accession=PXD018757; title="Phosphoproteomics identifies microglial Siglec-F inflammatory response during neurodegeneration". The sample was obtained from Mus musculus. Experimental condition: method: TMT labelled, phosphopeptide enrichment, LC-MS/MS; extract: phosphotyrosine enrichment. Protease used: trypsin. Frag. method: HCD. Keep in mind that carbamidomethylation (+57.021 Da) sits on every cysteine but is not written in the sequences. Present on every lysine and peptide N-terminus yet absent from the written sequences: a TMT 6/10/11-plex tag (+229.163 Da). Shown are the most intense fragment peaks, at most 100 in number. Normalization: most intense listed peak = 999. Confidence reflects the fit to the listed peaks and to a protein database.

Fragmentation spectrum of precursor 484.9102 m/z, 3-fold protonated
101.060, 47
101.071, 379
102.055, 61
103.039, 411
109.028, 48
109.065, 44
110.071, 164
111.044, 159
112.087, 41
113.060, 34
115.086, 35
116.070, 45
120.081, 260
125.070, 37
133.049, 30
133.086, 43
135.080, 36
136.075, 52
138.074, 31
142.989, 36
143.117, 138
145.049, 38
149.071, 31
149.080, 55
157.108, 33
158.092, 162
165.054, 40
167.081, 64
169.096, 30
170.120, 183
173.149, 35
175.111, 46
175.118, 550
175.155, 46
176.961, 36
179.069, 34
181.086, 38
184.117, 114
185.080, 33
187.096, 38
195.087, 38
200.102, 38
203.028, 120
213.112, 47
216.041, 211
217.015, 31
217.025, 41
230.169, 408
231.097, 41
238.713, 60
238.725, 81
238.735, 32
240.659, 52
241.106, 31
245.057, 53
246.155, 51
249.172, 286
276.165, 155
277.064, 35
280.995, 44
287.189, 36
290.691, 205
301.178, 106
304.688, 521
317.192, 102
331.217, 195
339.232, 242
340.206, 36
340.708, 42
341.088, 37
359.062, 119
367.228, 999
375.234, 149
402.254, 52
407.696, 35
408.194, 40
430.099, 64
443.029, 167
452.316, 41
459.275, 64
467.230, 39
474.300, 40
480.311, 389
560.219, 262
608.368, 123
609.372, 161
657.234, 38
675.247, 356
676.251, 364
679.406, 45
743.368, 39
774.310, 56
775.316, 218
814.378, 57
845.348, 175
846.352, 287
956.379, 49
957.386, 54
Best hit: HLQAVDY[Phospho]AAR (99%)
Formula: C58[13C]4H99N17[15N]O20P
Precursor mass error: -2.6 ppm
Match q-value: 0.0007
Source protein: Synaptic vesicle glycoprotein 2A (Sv2a, Q9JIS5)
Organism: Mus musculus
Residues the ladder does not order: none
Annotation:
101.071: Q immonium
110.071: H immonium
112.087: R-NH3 immonium
136.075: Y immonium
157.108: y1-H2O
158.092: y1-NH3
175.118: y1
184.117: b1 2+
216.041: Y(ph) immonium
230.169: cleaved tag
240.659: b2 2+
246.155: y2
304.688: b3 2+
317.192: y3
339.232: a1
340.206: b4 2+
367.228: b1
430.099: internal DY[Phospho]A
452.316: a2
480.311: b2
560.219: y4
608.368: b3
657.234: y5-H2O
675.247: y5
679.406: b4
774.310: y6
845.348: y7
956.379: y8-NH3
957.386: y8-NH3 isotope